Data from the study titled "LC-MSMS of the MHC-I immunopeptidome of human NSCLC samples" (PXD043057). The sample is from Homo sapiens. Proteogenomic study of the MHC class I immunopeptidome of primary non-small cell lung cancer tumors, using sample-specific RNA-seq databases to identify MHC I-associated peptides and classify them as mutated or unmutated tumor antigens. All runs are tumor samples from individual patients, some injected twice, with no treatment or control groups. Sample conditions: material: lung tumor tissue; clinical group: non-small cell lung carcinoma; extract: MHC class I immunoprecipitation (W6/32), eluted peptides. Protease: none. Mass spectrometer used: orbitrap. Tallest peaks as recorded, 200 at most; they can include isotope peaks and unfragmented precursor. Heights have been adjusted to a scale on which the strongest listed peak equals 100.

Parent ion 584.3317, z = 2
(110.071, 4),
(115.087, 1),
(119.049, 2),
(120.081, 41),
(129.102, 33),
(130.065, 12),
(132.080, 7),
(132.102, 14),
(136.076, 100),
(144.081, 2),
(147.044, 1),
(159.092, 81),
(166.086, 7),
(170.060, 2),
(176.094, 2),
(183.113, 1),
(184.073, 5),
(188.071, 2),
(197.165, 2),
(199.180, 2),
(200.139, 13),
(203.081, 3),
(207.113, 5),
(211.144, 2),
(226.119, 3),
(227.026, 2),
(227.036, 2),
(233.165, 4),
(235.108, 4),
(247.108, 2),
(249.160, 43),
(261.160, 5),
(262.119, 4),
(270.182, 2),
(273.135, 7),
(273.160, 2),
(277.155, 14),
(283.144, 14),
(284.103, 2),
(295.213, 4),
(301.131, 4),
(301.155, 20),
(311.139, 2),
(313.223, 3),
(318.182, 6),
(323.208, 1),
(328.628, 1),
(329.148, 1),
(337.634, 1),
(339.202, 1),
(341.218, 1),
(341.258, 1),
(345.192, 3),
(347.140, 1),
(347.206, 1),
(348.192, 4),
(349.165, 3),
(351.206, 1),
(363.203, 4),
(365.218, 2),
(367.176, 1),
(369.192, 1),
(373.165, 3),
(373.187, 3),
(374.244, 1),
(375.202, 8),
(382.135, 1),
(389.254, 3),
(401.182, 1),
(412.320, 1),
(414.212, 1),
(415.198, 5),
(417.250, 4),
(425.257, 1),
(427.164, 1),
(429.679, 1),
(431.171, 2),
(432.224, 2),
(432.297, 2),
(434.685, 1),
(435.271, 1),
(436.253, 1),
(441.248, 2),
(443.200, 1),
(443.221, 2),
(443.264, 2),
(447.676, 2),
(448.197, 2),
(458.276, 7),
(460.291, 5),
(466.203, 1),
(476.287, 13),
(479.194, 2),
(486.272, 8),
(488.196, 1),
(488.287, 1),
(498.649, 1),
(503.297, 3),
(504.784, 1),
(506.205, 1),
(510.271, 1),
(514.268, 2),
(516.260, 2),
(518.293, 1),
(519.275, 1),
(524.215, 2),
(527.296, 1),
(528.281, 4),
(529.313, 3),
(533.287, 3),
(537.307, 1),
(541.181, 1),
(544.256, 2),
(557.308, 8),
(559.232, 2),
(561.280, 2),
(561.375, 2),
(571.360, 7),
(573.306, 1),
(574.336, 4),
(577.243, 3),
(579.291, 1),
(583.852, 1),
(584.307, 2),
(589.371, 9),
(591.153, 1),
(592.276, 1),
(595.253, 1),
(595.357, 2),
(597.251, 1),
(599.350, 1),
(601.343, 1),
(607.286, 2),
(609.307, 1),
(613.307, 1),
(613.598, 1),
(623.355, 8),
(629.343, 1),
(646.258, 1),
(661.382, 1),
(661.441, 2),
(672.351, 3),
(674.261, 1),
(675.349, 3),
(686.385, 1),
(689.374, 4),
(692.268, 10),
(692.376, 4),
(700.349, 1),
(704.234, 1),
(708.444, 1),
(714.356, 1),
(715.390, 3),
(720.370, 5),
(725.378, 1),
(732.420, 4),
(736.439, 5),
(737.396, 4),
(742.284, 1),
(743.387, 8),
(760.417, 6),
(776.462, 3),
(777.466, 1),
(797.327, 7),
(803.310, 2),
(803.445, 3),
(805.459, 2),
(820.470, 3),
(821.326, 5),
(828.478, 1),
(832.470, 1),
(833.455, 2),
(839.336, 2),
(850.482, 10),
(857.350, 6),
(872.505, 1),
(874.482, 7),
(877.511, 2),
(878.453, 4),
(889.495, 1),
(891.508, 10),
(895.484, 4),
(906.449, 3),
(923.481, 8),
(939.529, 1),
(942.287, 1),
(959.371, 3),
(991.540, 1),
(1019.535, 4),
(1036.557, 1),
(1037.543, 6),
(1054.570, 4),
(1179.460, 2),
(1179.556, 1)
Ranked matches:
- IYAKLFNWI - secure, 99%
Mods: none
Formula: C60H86N12O12
Calculated monoisotopic mass: 1166.6488 Da
Error: +0.0 ppm
Matched intensity: 56%
Bonds covered: 8 of 8
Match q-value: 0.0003
Precursor neutral mass: 1166.649 Da
Residues whose order the peaks leave open: none
Matched peaks:
120.081 imm. F
132.102 y1
136.076 imm. Y
159.092 imm. W
200.139 AK internal
207.113 YA-CO internal
233.165 LF-CO internal
235.108 YA internal
249.160 a2
261.160 LF internal
262.119 FN internal
273.135 NW-CO internal
277.155 b2
301.131 NW internal
313.223 AKL internal
318.182 y2
348.192 b3
363.203 YAK internal
375.202 LFN internal
389.254 KLF internal
414.212 y3-H2O
415.198 y3-NH3
432.224 y3
448.197 FNW internal
458.276 b4-H2O
460.291 AKLF internal
476.287 b4
503.297 KLFN internal
510.271 b8-NH3++
519.275 y8-NH3++
561.280 y4-H2O
561.375 a5
571.360 b5-H2O
579.291 y4
589.371 b5
675.349 y5-NH3
692.376 y5
708.444 a6
736.439 b6
803.445 y6-NH3
820.470 y6
832.470 b7-H2O
833.455 b7-NH3
850.482 b7
874.482 y7-NH3
891.508 y7
1019.535 b8-NH3
1036.557 b8
1037.543 y8-NH3
1054.570 y8